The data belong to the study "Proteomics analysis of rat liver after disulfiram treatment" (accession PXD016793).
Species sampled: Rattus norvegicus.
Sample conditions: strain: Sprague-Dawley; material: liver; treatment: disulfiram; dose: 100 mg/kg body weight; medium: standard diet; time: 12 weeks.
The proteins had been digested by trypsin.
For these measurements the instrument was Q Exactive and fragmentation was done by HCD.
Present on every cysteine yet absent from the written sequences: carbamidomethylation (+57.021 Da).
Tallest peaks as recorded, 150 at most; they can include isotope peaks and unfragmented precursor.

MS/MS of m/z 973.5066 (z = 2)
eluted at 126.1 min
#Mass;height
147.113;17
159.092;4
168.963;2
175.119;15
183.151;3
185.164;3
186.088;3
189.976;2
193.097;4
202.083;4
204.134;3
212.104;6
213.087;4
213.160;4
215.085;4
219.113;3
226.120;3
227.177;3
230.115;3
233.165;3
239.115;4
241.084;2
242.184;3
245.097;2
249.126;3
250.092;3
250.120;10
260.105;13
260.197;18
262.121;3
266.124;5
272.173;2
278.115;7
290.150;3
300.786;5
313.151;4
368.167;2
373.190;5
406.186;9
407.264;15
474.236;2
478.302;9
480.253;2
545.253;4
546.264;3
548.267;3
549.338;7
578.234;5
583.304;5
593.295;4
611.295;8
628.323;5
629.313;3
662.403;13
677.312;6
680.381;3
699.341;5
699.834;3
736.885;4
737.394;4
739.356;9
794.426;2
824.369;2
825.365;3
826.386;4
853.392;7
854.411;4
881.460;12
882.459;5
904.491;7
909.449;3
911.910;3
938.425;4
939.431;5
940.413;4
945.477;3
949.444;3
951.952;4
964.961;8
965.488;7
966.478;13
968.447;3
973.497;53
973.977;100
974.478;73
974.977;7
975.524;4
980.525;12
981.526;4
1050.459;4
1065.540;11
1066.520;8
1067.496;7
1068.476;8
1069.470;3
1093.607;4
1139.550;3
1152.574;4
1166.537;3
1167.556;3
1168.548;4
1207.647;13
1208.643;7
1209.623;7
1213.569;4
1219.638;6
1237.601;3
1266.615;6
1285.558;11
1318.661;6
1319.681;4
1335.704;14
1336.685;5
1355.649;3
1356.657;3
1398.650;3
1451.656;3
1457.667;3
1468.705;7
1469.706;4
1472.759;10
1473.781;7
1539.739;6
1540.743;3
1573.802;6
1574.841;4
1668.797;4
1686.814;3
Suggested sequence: GAMLTHQNIVSNMAAFLK
Probability correct: 0.99
PTMs: none | Chemical formula: C85H140N24O24S2 | Monoisotopic mass: 1944.9914 Da | From protein: Long-chain-fatty-acid--CoA ligase 5 (Acsl5, O88813) | Location: 270-287 | Taxon: Rattus norvegicus | Measured neutral mass: 1944.999 Da | Stretches of unproven order: G1-M3
Ion assignments: 147.113 y1 | 185.164 internal IV-28 | 202.083 internal SN | 213.160 internal IV | 219.113 internal AF | 239.115 internal TH | 242.184 y2-18 | 260.105 b3 | 260.197 y2 | 266.124 internal HQ | 290.150 internal AAF | 373.190 b4 | 407.264 y3 | 474.236 b5 | 478.302 y4 | 480.253 internal LTHQ | 549.338 y5 | 583.304 a6 | 593.295 b6-18 | 611.295 b6 | 680.381 y6 | 699.341 b13^2+ | 736.885 y13^2+ | 739.356 b7 | 794.426 y7 | 853.392 b8 | 881.460 y8 | 882.459 y8 iso1 | 949.444 b9-17 | 966.478 b9 | 973.497 precursor^2+ | 980.525 y9 | 981.526 y9 iso1 | 1065.540 b10 | 1093.607 y10 | 1152.574 b11 | 1207.647 y11 | 1208.643 y11 iso1 | 1266.615 b12 | 1318.661 y12-17 | 1335.704 y12 | 1451.656 b14-17 | 1468.705 b14 | 1469.706 b14 iso1 | 1472.759 y13 | 1539.739 b15 | 1540.743 b15 iso1 | 1573.802 y14 | 1668.797 b16-18 | 1686.814 b16
Probable second peptide in the scan: ETSNIYDGSAFCADM[+15.9949]AVQNFVGDACR [z=3] - 175.119 y1 | 406.186 y3 | 545.253 b5 | 578.234 y5 | 824.369 y7